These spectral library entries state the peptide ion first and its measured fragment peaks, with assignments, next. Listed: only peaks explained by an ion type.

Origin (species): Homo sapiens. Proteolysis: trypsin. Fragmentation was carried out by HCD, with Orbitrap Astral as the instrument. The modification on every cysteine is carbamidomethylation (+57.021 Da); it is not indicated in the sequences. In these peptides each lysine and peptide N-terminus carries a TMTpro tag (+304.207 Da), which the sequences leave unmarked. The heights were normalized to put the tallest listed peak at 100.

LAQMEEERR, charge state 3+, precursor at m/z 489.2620
112.087 36 Imm-R-NH3
157.108 7 y1-H2O
158.093 8 y1-NH3
166.113 67 y2²⁺
175.119 100 y1
200.102 12 internal AQ
230.634 30 y3²⁺
286.149 11 y4-H2O²⁺
295.155 19 y4²⁺
305.215 17 cleaved tag
313.210 7 y2-H2O
314.192 13 y2-NH3
331.219 23 y2
390.303 12 a1
418.299 73 b1
425.200 11 y6²⁺
443.234 13 y3-NH3
460.261 14 y3
480.711 6 y7-NH3²⁺
483.261 8 p-H2O³⁺
483.589 6 p-NH3³⁺
524.743 16 y8²⁺
572.277 27 y4-NH3
589.302 10 y4
589.397 6 a3
617.394 45 b3
700.333 5 y5-H2O
701.320 32 y5-NH3
718.345 12 y5
748.438 8 b4
832.360 35 y6-NH3
849.385 12 y6
877.474 7 b5
960.421 21 y7-NH3
977.444 6 y7
1031.458 36 y8-NH3
1048.486 15 y8
1135.560 7 b7
Probability correct: 99%

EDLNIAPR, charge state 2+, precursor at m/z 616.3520
158.092 10 y1-NH3
175.120 25 y1
254.161 6 y2-H2O
255.145 50 y2-NH3
272.172 37 y2
305.214 17 cleaved tag
326.182 17 y3-NH3
343.209 18 y3
406.265 10 a1
434.255 12 b1
456.290 9 y4
549.285 24 b2
683.420 100 y6
748.414 5 a4
776.414 76 b4
781.428 7 y7-NH3
798.450 35 y7
889.489 33 b5
960.533 17 b6
Probability correct: 99%

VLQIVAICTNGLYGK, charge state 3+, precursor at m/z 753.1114
136.075 6 Imm-Y
172.071 5 internal NG
213.162 4 internal IV
216.096 3 internal TN
273.119 13 internal TNG
305.213 3 cleaved tag
336.205 3 y3²⁺
404.282 18 b1
433.149 9 internal CTNG
451.318 21 y1
508.340 60 y2
517.371 24 b2
645.424 100 b3
671.403 64 y3
747.432 5 p-NH3³⁺
758.511 48 b4
784.487 6 y4
841.517 5 y5
857.578 25 b5
928.614 54 b6
1041.698 11 b7
1056.606 4 y7
1216.629 3 y8
Probability correct: 99%

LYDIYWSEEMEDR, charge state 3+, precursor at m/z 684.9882
112.088 2 Imm-R-NH3
136.075 76 Imm-Y
158.092 5 y1-NH3
159.092 91 Imm-W
175.118 26 y1
217.082 14 internal SE
290.145 18 y2
322.153 6 internal YW-CO
346.122 5 internal SEE
350.149 3 internal YW
390.302 3 a1
401.174 3 y3-H2O
418.301 15 b1
419.186 10 y3
550.230 16 y4
581.364 4 b2
661.265 3 y5-H2O
679.267 21 y5
696.388 100 b3
781.480 4 a4
808.310 11 y6
809.469 54 b4
895.342 39 y7
1063.422 4 y8-H2O
1081.420 22 y8
1244.498 6 y9
Probability correct: 99%